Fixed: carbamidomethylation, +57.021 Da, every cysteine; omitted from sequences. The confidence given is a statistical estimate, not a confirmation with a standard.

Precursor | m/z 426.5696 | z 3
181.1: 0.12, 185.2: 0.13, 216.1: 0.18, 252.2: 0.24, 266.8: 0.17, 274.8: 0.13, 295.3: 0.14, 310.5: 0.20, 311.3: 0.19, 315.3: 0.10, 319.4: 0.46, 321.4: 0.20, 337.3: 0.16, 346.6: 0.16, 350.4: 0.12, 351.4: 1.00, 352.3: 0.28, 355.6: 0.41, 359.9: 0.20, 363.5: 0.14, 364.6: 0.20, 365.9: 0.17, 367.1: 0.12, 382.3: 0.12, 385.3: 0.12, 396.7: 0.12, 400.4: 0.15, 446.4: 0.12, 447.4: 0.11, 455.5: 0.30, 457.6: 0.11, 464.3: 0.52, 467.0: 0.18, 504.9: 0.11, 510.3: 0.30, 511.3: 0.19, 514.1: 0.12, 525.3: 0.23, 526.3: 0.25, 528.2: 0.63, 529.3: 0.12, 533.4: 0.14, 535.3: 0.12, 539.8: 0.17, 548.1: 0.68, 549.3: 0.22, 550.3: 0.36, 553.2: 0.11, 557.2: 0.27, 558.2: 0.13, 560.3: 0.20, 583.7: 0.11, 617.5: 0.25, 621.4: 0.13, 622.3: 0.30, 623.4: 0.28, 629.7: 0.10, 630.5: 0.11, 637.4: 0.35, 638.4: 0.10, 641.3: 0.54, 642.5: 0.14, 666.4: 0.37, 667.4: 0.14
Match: QAGAEALSQAVAR(+6) [confident, 99%]
PTMs: a heavy SILAC label on R13
Chemical formula: C46[13C]6H90N18O19
Theoretical neutral mass: 1276.6831 Da
Backbone bonds with an ion: 7 of 12
From protein: Stalled ribosome sensor GCN1 (GCN1, Q92616)
Position in protein: 1177-1189
Taxon: Homo sapiens
Fragment annotation: 181.1 y1+, 252.2 y2+, 319.4 y6++, 321.4 b7++, 351.4 y3+, 352.3 y3+ isotope, 455.5 b10-H2O++, 464.3 b10++, 528.2 b6+, 529.3 b6+ isotope, 539.8 y11++, 550.3 y5+, 637.4 y6+, 638.4 y6+ isotope, 641.3 b7+

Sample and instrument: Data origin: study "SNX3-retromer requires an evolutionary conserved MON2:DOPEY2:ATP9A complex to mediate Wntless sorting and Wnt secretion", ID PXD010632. The sample is from Homo sapiens. The peptides result from digestion with trypsin. The fragmentation method was CID, and the measurements were made on LTQ Orbitrap Velos. Fragment tolerance: 0.5 m/z.